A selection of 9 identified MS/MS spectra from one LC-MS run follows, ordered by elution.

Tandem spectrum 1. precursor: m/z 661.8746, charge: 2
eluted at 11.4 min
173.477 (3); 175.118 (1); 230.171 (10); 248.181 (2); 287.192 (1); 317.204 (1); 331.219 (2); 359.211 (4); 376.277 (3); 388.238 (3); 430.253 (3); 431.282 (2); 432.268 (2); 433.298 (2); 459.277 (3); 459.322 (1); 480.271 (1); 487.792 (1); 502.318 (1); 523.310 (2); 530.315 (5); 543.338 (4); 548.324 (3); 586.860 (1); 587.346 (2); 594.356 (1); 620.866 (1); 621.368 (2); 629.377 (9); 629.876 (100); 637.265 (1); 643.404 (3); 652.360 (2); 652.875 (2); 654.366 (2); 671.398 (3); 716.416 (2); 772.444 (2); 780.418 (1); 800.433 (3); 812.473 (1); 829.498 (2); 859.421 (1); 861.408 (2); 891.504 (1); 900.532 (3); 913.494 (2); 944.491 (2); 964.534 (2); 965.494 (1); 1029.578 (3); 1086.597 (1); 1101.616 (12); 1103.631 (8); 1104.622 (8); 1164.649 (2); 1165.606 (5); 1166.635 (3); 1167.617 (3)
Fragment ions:
- 629.876: precursor-CH4SO++
- 230.171: whole tag
- 543.338: b3
- 359.211: b1
- 430.253: b2
- 376.277: y1
- 671.398: b4
- 800.433: b5
- 643.404: a4
- 654.366: b4-NH3
- 652.875: precursor-H2O++
- 652.360: y3
- 716.416: y4-CH4SO
- 772.444: a5
- 829.498: y5-CH4SO
- 523.310: y2
- 331.219: a1
- 964.534: y6
- 780.418: y4
Call: [TMT6plex]-EALQEM[Oxidation]K[TMT6plex]
ID confidence: 90%
Not ruled out: -
PTMs: a TMT 6/10/11-plex tag on the N-terminus, oxidation on M6 and a TMT 6/10/11-plex tag on K7

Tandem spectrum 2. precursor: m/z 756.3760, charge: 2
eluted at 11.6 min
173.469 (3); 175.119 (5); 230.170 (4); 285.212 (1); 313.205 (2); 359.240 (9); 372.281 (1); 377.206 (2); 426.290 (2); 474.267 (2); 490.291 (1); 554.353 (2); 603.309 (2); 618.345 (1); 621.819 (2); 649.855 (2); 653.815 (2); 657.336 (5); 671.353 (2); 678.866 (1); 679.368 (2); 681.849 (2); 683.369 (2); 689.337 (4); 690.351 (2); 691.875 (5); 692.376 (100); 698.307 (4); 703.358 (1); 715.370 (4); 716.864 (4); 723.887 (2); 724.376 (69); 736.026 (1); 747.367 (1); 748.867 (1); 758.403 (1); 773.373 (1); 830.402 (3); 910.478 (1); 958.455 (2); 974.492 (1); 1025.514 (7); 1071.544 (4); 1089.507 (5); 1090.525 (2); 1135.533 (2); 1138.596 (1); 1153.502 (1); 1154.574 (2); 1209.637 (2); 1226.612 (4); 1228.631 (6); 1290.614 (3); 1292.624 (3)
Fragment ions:
- 724.376: precursor-CH4SO++
- 359.240: y3
- 1089.507: b8-CH4SO
- 175.119: y1
- 1071.544: y10-CH4SO
- 230.170: whole tag
- 830.402: y8-CH4SO
- 958.455: y9-CH4SO
- 377.206: b1
- 474.267: y4
- 554.353: b3-CH4SO
- 690.351: y6
- 1135.533: y10
- 426.290: b2-CH4SO
- 603.309: y5
- 1153.502: b8
- 618.345: b3
- 747.367: precursor-H2O++
- 758.403: b5-CH4SO
- 490.291: b2
Call: [TMT6plex]-M[Oxidation]LQGM[Oxidation]SEDLAR
ID confidence: 90%
Not ruled out: -
PTMs: a TMT 6/10/11-plex tag on the N-terminus, oxidation on M1 and oxidation on M5

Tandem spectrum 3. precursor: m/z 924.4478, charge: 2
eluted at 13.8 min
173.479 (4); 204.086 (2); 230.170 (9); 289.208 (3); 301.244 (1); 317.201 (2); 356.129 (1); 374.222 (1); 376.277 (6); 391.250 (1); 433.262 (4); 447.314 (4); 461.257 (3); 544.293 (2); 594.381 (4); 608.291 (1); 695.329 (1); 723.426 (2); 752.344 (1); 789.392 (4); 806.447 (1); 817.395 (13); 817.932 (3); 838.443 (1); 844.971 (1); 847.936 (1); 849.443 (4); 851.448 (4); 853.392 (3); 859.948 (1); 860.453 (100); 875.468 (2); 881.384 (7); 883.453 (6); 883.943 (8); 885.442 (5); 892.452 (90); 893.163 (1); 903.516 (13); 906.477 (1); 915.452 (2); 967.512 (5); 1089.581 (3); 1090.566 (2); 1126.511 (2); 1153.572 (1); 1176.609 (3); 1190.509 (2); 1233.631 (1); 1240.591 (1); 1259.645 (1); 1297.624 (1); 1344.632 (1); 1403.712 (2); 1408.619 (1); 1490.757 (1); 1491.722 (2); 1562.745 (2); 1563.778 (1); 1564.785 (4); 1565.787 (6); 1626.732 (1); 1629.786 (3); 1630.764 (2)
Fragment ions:
- 892.452: precursor-CH4SO++
- 903.516: y6-CH4SO
- 817.395: b7-CH4SO
- 230.170: whole tag
- 881.384: b7
- 376.277: y1
- 967.512: y6
- 594.381: y3
- 447.314: y2
- 433.262: a3
- 853.392: a7
- 1089.581: y8-CH4SO
- 461.257: b3
- 289.208: a1
- 1176.609: y9-CH4SO
- 317.201: b1
- 915.452: precursor-H2O++
- 544.293: b4-CH4SO
- 723.426: y4
- 608.291: b4
- 1153.572: y8
- 695.329: b5
- 374.222: b2
- 1408.619: b12-CH4SO
- 1240.591: y9
- 752.344: b6
Call: [TMT6plex]-SGSM[Oxidation]SGEPM[Oxidation]EFAK[TMT6plex]
ID confidence: 90%
Not ruled out: -
PTMs: a TMT 6/10/11-plex tag on the N-terminus, oxidation on M4, oxidation on M9 and a TMT 6/10/11-plex tag on K13

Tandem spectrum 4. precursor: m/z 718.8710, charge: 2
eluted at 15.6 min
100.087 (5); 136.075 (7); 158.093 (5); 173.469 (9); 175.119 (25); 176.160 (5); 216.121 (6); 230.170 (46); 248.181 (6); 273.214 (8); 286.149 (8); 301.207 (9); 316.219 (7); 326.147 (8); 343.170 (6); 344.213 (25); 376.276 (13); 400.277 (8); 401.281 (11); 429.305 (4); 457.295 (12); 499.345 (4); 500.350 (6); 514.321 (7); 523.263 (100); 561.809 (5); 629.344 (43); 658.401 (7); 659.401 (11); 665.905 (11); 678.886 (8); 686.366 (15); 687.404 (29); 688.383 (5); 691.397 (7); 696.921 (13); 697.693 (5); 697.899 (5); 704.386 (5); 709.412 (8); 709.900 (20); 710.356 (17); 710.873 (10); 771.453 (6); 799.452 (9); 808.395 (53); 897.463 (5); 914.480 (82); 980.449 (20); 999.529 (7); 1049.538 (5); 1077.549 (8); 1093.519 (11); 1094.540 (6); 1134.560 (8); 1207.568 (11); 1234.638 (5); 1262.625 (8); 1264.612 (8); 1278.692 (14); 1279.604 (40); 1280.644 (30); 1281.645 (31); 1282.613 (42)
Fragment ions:
- 523.263: y4
- 914.480: b7
- 808.395: y7
- 230.170: whole tag
- 629.344: b4
- 344.213: b1
- 175.119: y1
- 980.449: y9
- 710.356: precursor-NH3++
- 686.366: b5
- 457.295: b2
- 1093.519: y10
- 799.452: b6
- 1077.549: b8
- 1262.625: b10
- 286.149: y2-NH3
- 1134.560: b9
- 136.075: Y immonium
- 514.321: b3
- 316.219: a1
- 771.453: a6
- 343.170: y3-NH3
- 158.093: y1-NH3
- 897.463: b7-NH3
- 429.305: a2
Call: [TMT6plex]-NLGDGIDYGQR
ID confidence: 99%
Not ruled out: -
PTMs: a TMT 6/10/11-plex tag on the N-terminus

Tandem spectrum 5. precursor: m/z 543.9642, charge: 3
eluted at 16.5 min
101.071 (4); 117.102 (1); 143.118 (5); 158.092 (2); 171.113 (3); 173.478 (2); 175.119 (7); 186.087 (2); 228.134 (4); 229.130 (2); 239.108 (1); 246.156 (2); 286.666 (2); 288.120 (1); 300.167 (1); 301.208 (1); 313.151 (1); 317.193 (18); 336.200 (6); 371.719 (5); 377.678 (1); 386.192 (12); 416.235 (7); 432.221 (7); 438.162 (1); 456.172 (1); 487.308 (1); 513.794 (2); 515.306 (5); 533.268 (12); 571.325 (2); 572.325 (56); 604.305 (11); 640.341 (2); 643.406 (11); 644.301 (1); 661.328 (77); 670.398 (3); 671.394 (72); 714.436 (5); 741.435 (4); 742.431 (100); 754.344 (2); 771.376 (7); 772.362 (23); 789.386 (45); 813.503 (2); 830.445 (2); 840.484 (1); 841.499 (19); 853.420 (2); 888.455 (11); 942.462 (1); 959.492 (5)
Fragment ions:
- 742.431: b6
- 661.328: y7
- 671.394: b5
- 572.325: b4
- 789.386: y8
- 772.362: y8-NH3
- 841.499: b7
- 317.193: y3
- 386.192: y8-H2O++
- 533.268: y5
- 604.305: y6
- 888.455: y9
- 771.376: y8-H2O
- 175.119: y1
- 416.235: b2
- 432.221: y4
- 143.118: internal VA-CO
- 515.306: b3
- 714.436: a6
- 959.492: y10
- 228.134: internal VQ
- 101.071: Q immonium
- 171.113: internal VA
- 813.503: a7
- 246.156: y2
- 186.087: internal QG
- 229.130: y2-NH3
- 158.092: y1-NH3
- 300.167: y3-NH3
- 644.301: y7-NH3
- 301.208: b1
- 942.462: y10-NH3
- 487.308: a3
- 288.120: internal ATD
Call: [TMT6plex]-ADVGVAVQGATDAAR
ID confidence: 99%
Not ruled out: -
PTMs: a TMT 6/10/11-plex tag on the N-terminus

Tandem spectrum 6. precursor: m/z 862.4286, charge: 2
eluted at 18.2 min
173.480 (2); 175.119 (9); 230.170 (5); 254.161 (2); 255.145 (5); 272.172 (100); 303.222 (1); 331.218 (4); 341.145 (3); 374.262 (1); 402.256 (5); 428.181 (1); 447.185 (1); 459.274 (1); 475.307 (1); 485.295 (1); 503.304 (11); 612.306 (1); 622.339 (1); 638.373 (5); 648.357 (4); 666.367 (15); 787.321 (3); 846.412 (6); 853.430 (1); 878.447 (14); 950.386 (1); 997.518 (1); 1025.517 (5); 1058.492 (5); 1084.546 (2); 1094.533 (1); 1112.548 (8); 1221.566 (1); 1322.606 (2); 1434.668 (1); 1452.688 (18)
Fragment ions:
- 272.172: y2
- 1452.688: b12
- 666.367: b4
- 878.447: b6
- 503.304: b3
- 175.119: y1
- 1112.548: b8
- 846.412: y8
- 1025.517: b7
- 255.145: y2-NH3
- 638.373: a4
- 1058.492: y10
- 402.256: b2
- 230.170: whole tag
- 331.218: b1
- 648.357: b4-H2O
- 341.145: internal PGAD
- 254.161: y2-H2O
- 1322.606: y12
- 1084.546: a8
- 485.295: b3-H2O
- 997.518: a7
- 475.307: a3
- 1094.533: b8-H2O
- 303.222: a1
- 1221.566: y11
- 374.262: a2
- 1434.668: b12-H2O
- 612.306: y6
- 853.430: precursor-H2O++
- 447.185: internal PDFS
Call: [TMT6plex]-TATYPDFSPGADPR
ID confidence: 99%
Not ruled out: -
PTMs: a TMT 6/10/11-plex tag on the N-terminus

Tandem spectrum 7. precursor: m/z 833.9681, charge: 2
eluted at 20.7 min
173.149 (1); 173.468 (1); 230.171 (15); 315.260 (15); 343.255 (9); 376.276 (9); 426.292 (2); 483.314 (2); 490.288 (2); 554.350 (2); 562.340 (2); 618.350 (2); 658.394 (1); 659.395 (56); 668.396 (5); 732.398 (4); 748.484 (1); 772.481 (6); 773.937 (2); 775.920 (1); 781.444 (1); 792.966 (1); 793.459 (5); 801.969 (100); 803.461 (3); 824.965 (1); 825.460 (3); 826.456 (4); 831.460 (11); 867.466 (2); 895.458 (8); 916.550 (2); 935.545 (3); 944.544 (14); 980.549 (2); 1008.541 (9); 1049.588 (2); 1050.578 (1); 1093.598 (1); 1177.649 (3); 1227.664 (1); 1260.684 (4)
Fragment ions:
- 801.969: precursor-CH4SO++
- 659.395: y4
- 230.171: whole tag
- 315.260: a1
- 944.544: b7-CH4SO
- 831.460: b6-CH4SO
- 376.276: y1
- 1008.541: b7
- 343.255: b1
- 895.458: b6
- 772.481: y5
- 668.396: b5-CH4SO
- 1260.684: y10-CH4SO
- 732.398: b5
- 825.460: precursor-NH3++
- 1177.649: y9
- 935.545: y6
- 1049.588: y7
- 554.350: b4-CH4SO
- 426.292: b2-CH4SO
- 562.340: y3
- 980.549: a7
- 490.288: b2
- 867.466: a6
- 618.350: b4
- 483.314: b3-CH4SO
- 824.965: precursor-H2O++
- 1227.664: b10-CH4SO
Call: [TMT6plex]-IM[Oxidation]GANYIPGEK[TMT6plex]
ID confidence: 99%
Not ruled out: -
PTMs: a TMT 6/10/11-plex tag on the N-terminus, oxidation on M2 and a TMT 6/10/11-plex tag on K11

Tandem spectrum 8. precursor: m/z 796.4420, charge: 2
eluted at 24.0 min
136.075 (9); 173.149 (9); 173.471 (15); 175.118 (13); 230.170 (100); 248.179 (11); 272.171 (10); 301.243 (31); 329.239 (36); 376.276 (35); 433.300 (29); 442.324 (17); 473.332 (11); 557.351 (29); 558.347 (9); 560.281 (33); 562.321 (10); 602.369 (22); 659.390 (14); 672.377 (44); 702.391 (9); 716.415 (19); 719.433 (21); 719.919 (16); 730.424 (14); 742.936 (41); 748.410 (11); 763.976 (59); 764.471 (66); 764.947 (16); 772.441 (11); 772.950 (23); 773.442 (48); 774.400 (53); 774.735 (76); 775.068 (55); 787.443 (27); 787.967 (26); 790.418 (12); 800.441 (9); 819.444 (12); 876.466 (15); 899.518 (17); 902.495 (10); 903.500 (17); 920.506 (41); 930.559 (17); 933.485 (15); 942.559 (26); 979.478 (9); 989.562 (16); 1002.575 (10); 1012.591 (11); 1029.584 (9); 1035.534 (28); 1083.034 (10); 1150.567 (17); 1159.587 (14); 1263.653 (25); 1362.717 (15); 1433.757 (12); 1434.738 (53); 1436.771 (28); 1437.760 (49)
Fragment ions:
- 230.170: whole tag
- 773.442: y6
- 672.377: b4
- 920.506: y7
- 329.239: b1
- 376.276: y1
- 301.243: a1
- 557.351: b3
- 433.300: y2
- 1035.534: y8
- 787.443: precursor-H2O++
- 1263.653: y10
- 716.415: y5
- 442.324: b2
- 1150.567: y9
- 876.466: b6
- 933.485: b7
- 1159.587: b9
- 659.390: y4
- 819.444: b5
- 902.495: y7-H2O
Call: [TMT6plex]-VLDDFGGPEGK[TMT6plex]
ID confidence: 99%
Not ruled out: -
PTMs: a TMT 6/10/11-plex tag on the N-terminus and a TMT 6/10/11-plex tag on K11

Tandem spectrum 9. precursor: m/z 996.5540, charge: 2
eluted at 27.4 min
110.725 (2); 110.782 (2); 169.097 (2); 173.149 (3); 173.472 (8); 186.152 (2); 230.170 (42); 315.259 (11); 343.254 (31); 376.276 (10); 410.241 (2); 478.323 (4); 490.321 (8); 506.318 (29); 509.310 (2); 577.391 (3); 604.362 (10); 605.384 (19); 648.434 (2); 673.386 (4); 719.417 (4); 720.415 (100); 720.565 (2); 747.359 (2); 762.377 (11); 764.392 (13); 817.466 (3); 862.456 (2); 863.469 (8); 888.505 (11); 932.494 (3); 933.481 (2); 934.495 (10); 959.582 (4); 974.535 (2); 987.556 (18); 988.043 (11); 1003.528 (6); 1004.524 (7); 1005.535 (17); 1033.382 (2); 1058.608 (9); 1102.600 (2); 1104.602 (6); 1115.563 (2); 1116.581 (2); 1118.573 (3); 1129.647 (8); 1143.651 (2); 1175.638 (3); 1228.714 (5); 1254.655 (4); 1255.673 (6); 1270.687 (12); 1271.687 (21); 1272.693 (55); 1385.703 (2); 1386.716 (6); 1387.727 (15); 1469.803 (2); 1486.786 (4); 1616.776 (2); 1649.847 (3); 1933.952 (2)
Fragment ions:
- 720.415: b4
- 1272.693: y10
- 230.170: whole tag
- 343.254: b1
- 506.318: b2
- 605.384: b3
- 1005.535: y7
- 1387.727: y11
- 764.392: y4
- 315.259: a1
- 988.043: precursor-NH3++
- 888.505: b6
- 376.276: y1
- 604.362: y3
- 934.495: y6
- 1058.608: b8
- 1129.647: b9
- 863.469: y5
- 490.321: y2
- 1255.673: y10-NH3
- 1104.602: y8
- 1228.714: b10
- 478.323: a2
- 1486.786: y12
- 1649.847: y13
- 1175.638: y9
- 577.391: a3
- 817.466: b5
- 410.241: internal PAVAA
- 509.310: internal PAVAAV
- 169.097: internal PA
- 747.359: y4-NH3
Call: [TMT6plex]-LYVDPAVAAVC[Carbamidomethyl]NNK[TMT6plex]
ID confidence: 99%
Not ruled out: -
PTMs: a TMT 6/10/11-plex tag on the N-terminus, carbamidomethylation on C11 and a TMT 6/10/11-plex tag on K14

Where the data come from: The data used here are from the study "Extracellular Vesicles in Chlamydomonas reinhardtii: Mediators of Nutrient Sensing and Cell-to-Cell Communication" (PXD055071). The sample under study is from Chlamydomonas reinhardtii. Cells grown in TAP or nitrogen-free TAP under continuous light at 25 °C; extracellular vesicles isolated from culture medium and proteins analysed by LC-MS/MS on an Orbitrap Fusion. Sample details: material: extracellular vesicles from culture medium. enzyme=trypsin. Instrument: Orbitrap Fusion (fragmentation by HCD).